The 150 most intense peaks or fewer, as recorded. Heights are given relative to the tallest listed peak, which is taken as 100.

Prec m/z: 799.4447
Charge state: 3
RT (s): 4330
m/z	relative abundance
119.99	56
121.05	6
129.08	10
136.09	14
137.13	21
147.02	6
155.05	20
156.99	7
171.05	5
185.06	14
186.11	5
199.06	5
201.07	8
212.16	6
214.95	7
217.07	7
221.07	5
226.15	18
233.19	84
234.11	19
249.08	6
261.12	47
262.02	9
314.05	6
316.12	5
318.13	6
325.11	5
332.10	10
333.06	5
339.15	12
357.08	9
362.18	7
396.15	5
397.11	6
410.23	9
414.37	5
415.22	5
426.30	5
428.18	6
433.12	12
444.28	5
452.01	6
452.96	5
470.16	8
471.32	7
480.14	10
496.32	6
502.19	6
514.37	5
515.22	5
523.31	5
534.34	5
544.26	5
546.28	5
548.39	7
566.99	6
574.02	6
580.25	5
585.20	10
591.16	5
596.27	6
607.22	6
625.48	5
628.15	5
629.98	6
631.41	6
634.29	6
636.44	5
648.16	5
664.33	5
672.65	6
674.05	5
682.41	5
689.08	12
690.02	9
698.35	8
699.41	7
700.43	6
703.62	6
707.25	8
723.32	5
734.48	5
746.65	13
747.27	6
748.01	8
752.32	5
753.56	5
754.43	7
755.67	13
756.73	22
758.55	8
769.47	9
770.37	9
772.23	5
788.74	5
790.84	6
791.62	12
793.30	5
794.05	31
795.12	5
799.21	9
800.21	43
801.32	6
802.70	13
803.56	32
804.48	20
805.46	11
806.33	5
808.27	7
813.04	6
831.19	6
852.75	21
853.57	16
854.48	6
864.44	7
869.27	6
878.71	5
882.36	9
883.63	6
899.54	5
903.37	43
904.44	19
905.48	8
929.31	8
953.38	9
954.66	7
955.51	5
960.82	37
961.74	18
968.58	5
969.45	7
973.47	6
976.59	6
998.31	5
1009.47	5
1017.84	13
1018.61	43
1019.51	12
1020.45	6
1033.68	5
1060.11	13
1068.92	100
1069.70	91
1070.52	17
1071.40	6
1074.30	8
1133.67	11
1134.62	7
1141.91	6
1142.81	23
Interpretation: LFTDDTVLDNVTR[+10.0083]PYLIALAK[+8.0142]
Confidence: 99%
Formula: C97[13C]12H176N20[15N]6O33 | Error: +0.2 ppm | Explained intensity: 31% | Bonds covered: 13 of 20 | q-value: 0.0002 | Source protein: LETM1 domain-containing protein YLH47, mitochondrial (YLH47, Q06493) | Protein positions: 237-257 | Observed mass: 2395.312 Da | Order taken from the database: L1-F2, V7-L8, N10-Y15
Fragment assignments:
119.99: imm F
136.09: imm Y
137.13: y1-H2O
155.05: y1
226.15: y2
233.19: a2
261.12: b2
339.15: y3
362.18: b3
410.23: y4
523.31: y5
636.44: y6
689.08: y12^2+
746.65: y13^2+
852.75: y15^2+
903.37: y16^2+
960.82: y17^2+
1017.84: y18^2+
1068.92: y19^2+

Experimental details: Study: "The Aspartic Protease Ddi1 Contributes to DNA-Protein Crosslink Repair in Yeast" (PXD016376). Sample organism: Saccharomyces cerevisiae. The study asks whether the conserved aspartic protease Ddi1 helps repair DNA-protein crosslinks in budding yeast. Chromatin from yeast lacking WSS1 and DDI1, complemented with either wild-type DDI1 or the protease-dead ddi1-D220A and treated with hydroxyurea, was compared by SILAC proteomics. Conditions of this sample: material: chromatin fraction. The peptides come from proteins digested with trypsin. Acquisition: HCD on Orbitrap Fusion. Fragment tolerance: 0.5 m/z.